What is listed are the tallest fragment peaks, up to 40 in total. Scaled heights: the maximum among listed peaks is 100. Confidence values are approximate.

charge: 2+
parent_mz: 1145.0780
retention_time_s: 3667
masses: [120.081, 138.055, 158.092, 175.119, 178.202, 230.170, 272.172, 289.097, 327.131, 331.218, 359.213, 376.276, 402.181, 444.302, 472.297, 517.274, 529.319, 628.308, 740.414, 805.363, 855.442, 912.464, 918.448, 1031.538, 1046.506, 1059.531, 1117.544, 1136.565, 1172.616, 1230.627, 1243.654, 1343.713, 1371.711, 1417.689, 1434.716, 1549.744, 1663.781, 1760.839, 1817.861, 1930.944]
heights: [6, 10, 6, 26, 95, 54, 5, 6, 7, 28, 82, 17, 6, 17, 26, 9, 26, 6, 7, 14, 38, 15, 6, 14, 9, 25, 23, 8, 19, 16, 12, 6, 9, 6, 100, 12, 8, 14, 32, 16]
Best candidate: [TMT6plex]-EIGPNDGFLAQLC[Carbamidomethyl]QLNDR
Estimated confidence: 0.99
Could also be: n/a
Elemental formula: C95[13C]4H158N27[15N]O32S; Calculated mass: 2288.1422 Da; Precursor mass error: -0.3 ppm; Explained intensity: 85%; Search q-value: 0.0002; Taxon: Mus musculus; Measured neutral mass: 2288.141 Da; Order not shown by the fragments: C13-Q14, L15-D17
Ions assigned: 120.081 -> immonium F, 158.092 -> y_1-NH3+, 175.119 -> y_1+, 230.170 -> tag ion, 289.097 -> internal-C[Carbamidomethyl]Q, 327.131 -> internal-PND, 331.218 -> a_1+, 359.213 -> b_1+, 402.181 -> internal-QLC[Carbamidomethyl], 444.302 -> a_2+, 472.297 -> b_2+, 517.274 -> y_4+, 529.319 -> b_3+, 628.308 -> y_5-NH3+, 740.414 -> b_5+, 805.363 -> y_6+, 855.442 -> b_6+, 912.464 -> b_7+, 918.448 -> y_7+, 1031.538 -> a_8+, 1046.506 -> y_8+, 1059.531 -> b_8+, 1117.544 -> y_9+, 1136.565 -> prec-NH3++, 1172.616 -> b_9+, 1230.627 -> y_10+, 1243.654 -> b_10+, 1343.713 -> a_11+, 1371.711 -> b_11+, 1417.689 -> y_12-NH3+, 1434.716 -> y_12+, 1549.744 -> y_13+, 1663.781 -> y_14+, 1760.839 -> y_15+, 1817.861 -> y_16+, 1930.944 -> y_17+

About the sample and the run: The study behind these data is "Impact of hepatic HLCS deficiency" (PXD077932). The sample was taken from Mus musculus. The sample: run type: fraction series; material: liver; genotype: Hlcs floxed; time: 24 h fasted; tmt mix: eGFP-injected control and iCre-injected Hlcs liver knockout; fraction: 2. Proteolytic enzyme: trypsin. How were the spectra acquired? On Orbitrap Fusion Lumos, using HCD.